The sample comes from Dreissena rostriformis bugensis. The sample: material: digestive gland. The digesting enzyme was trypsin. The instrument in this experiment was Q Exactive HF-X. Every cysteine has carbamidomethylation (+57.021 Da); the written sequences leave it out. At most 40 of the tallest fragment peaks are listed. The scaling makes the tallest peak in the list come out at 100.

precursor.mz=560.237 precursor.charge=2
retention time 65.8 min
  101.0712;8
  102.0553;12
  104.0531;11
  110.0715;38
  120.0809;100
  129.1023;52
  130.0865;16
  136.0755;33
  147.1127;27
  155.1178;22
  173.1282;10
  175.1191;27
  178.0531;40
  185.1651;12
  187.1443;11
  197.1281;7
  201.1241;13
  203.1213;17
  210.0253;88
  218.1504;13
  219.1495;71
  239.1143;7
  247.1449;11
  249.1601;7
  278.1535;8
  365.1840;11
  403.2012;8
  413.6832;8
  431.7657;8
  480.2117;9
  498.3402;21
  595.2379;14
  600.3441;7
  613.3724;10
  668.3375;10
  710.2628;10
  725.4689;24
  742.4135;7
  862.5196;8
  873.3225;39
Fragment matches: imm. M at 104.0531; imm. F at 120.0809; y(1)-H2O at 129.1023; y(1)-NH3 at 130.0865; imm. Y at 136.0755; y(1) at 147.1127; a(2) at 219.1495; b(2) at 247.1449; y(2) at 278.1535; y(3) at 365.1840; y(4) at 480.2117; y(5) at 595.2379; y(6) at 710.2628; y(7) at 873.3225
Call: FVYDDDSMK
Reliability: very high
Mods: none
Cleavages seen: 7 of 8
Protein match: Uncharacterized protein (DPMN_185543, A0A9D4I8T6)
Measured neutral mass: 1118.459 Da